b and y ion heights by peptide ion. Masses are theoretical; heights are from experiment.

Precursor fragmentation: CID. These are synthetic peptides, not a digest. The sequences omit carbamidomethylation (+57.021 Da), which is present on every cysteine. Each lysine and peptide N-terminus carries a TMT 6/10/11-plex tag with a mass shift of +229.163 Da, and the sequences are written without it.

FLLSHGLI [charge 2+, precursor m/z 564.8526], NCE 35
[414.25, 14] b5++
[439.27, 3] y4
[442.76, 100] b6++
[490.32, 5] b2
[499.31, 75] b7++
[526.30, 2] y5
[603.41, 5] b3
[690.44, 11] b4
[827.50, 5] b5
[884.52, 1] b6

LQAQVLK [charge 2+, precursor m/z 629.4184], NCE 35
[343.25, 64] b1
[358.75, 7] y4++
[376.28, 85] y1
[458.29, 6] y6++
[471.31, 73] b2
[489.36, 85] y2
[542.35, 47] b3
[588.43, 52] y3
[670.41, 65] b4
[716.49, 45] y4
[769.48, 51] b5
[787.52, 100] y5
[882.56, 54] b6
[915.58, 93] y6

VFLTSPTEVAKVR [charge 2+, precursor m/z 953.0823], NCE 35
[329.24, 32] b1
[476.31, 54] b2
[564.85, 4] y8++
[589.39, 50] b3
[608.37, 4] y9++
[631.45, 5] y3
[658.89, 3] y10++
[690.44, 49] b4
[702.48, 10] y4
[715.43, 4] y11++
[777.47, 40] b5
[788.97, 24] y12++
[801.55, 27] y5
[816.49, 12] b11++
[866.03, 15] b12++
[874.52, 40] b6
[930.59, 7] y6
[975.57, 3] b7
[1031.64, 5] y7
[1104.61, 18] b8
[1128.69, 100] y8
[1203.68, 6] b9
[1215.73, 77] y9
[1274.72, 5] b10
[1316.77, 88] y10
[1429.86, 42] y11
[1576.93, 81] y12
[1631.98, 4] b11
[1731.05, 17] b12

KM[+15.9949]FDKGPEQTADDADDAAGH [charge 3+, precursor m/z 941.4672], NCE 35
[284.14, 7] y3
[355.17, 21] y4
[470.20, 29] y5
[587.43, 14] b1
[656.26, 36] y7
[658.26, 36] y13++
[677.41, 7] b5++
[754.45, 7] b7++
[771.29, 43] y8
[818.97, 57] b8++
[881.53, 14] b3
[883.00, 29] b9++
[886.32, 14] y9
[913.92, 100] y16++
[933.52, 7] b10++
[969.04, 14] b11++
[996.56, 50] b4
[1026.56, 93] b12++
[1044.97, 7] y18++
[1058.40, 7] y11
[1084.07, 57] b13++
[1119.59, 14] b14++
[1177.10, 43] b15++
[1234.61, 86] b16++
[1270.13, 21] b17++
[1305.65, 71] b18++
[1334.16, 86] b19++
[1826.84, 7] y16

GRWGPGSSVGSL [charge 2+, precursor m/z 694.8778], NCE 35
[219.13, 2] y2
[276.16, 2] y3
[287.19, 2] b1
[375.22, 2] y4
[420.74, 6] b6++
[443.29, 12] b2
[462.26, 2] y5
[464.25, 9] b7++
[507.77, 49] b8++
[549.29, 3] y6
[557.30, 48] b9++
[585.81, 46] b10++
[629.37, 100] b3
[703.36, 6] y8
[760.38, 8] y9
[840.47, 4] b6
[927.50, 4] b7
[946.46, 5] y10
[1014.53, 8] b8
[1102.56, 4] y11
[1113.60, 7] b9
[1170.62, 6] b10
[1257.65, 1] b11

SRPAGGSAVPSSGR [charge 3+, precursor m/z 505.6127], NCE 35
[175.12, 12] y1
[232.14, 2] y2
[237.16, 7] b2++
[252.13, 16] y5++
[285.68, 2] b3++
[301.67, 6] y6++
[317.20, 3] b1
[319.17, 7] y3
[321.20, 2] b4++
[349.71, 4] b5++
[378.22, 4] b6++
[380.70, 1] y8++
[406.20, 17] y4
[409.21, 6] y9++
[421.74, 14] b7++
[437.72, 4] y10++
[457.26, 100] b8++
[473.30, 21] b2
[506.79, 3] b9++
[521.77, 3] y12++
[555.32, 8] b10++
[570.36, 2] b3
[598.83, 23] b11++
[599.82, 5] y13++
[602.33, 15] y6
[641.39, 1] b4
[642.35, 15] b12++
[670.86, 30] b13++
[673.36, 12] y7
[760.39, 4] y8
[817.42, 4] y9
[842.47, 3] b7
[874.44, 6] y10
[913.51, 21] b8
[945.47, 1] y11
[1012.57, 13] b9
[1042.53, 8] y12

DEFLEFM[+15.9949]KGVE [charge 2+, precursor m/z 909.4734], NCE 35
[345.20, 26] b1
[474.24, 31] b2
[621.31, 28] b3
[661.41, 23] y4
[734.39, 37] b4
[757.90, 31] b8++
[786.41, 36] b9++
[808.44, 10] y5
[835.95, 100] b10++
[863.43, 65] b5
[955.51, 26] y6
[1010.50, 31] b6
[1084.55, 18] y7
[1157.54, 9] b7
[1197.64, 13] y8
[1344.71, 15] y9
[1473.75, 12] y10

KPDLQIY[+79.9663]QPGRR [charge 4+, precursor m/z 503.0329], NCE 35
[166.11, 1] y2++
[175.12, 12] y1
[194.62, 1] y3++
[243.15, 52] y4++
[286.13, 36] y6+++
[294.22, 37] b1++
[307.18, 8] y5++
[331.22, 6] y2
[342.74, 1] b2++
[366.51, 2] y8+++
[388.24, 84] y3
[400.26, 100] b3++
[404.21, 1] y9+++
[428.69, 7] y6++
[442.55, 2] y10+++
[456.80, 23] b4++
[474.90, 17] y11+++
[485.29, 57] y4
[520.83, 53] b5++
[577.37, 56] b6++
[587.43, 8] b1
[605.81, 52] y9++
[612.34, 54] b11+++
[613.35, 9] y5
[663.32, 8] y10++
[684.48, 1] b2
[698.89, 42] b7++
[711.85, 29] y11++
[762.92, 50] b8++
[799.51, 4] b3
[839.95, 5] b10++
[856.38, 11] y6
[912.59, 1] b4
[969.47, 5] y7
[1040.65, 1] b5

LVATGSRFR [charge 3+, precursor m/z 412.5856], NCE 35
[175.12, 16] y1
[239.65, 1] y3++
[283.16, 5] y4++
[311.67, 6] y5++
[322.19, 14] y2
[343.25, 18] b1
[362.20, 9] y6++
[397.72, 100] y7++
[442.32, 42] b2
[447.25, 26] y8++
[457.78, 40] b7++
[478.29, 2] y3
[513.36, 50] b3
[531.32, 26] b8++
[565.32, 2] y4
[614.41, 6] b4
[622.34, 4] y5
[671.43, 5] b5
[723.39, 2] y6
[758.46, 2] b6
[794.43, 2] y7

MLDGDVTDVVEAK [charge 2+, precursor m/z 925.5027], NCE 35
[361.21, 13] b1
[376.28, 13] y1
[447.31, 30] y2
[474.29, 13] b2
[576.36, 23] y3
[589.32, 100] b3
[602.83, 2] y9++
[646.34, 4] b4
[675.42, 19] y4
[761.37, 68] b5
[774.49, 55] y5
[860.44, 17] b6
[889.52, 12] y6
[961.49, 7] b7
[990.57, 21] y7
[1076.51, 51] b8
[1089.64, 49] y8
[1175.58, 17] b9
[1204.66, 4] y9
[1261.68, 89] y10
[1274.65, 19] b10
[1376.71, 14] y11
[1403.69, 23] b11
[1474.73, 11] b12
[1489.79, 15] y12

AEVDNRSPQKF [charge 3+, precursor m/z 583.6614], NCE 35
[374.73, 1] y4++
[430.25, 3] b2
[457.75, 4] b6++
[501.26, 3] b7++
[523.34, 2] y2
[529.32, 4] b3
[553.32, 100] y7++
[644.35, 43] b4
[660.37, 3] y9++
[724.89, 2] y10++
[748.46, 5] y4
[835.49, 3] y5

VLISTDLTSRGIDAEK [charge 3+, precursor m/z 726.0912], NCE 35
[329.24, 11] b1
[376.28, 10] y1
[442.32, 8] b2
[505.32, 3] y2
[555.41, 7] b3
[576.36, 55] y3
[603.34, 1] y9++
[642.44, 4] b4
[658.39, 9] b10++
[659.88, 66] y10++
[686.90, 2] b11++
[691.38, 6] y4
[717.39, 5] y11++
[743.49, 6] b5
[767.92, 2] y12++
[800.96, 100] b13++
[804.47, 2] y5
[811.43, 8] y13++
[836.48, 2] b14++
[858.51, 26] b6
[861.49, 8] y6
[867.98, 11] y14++
[901.00, 11] b15++
[924.52, 30] y15++
[971.60, 2] b7
[1072.65, 1] b8
[1159.68, 2] b9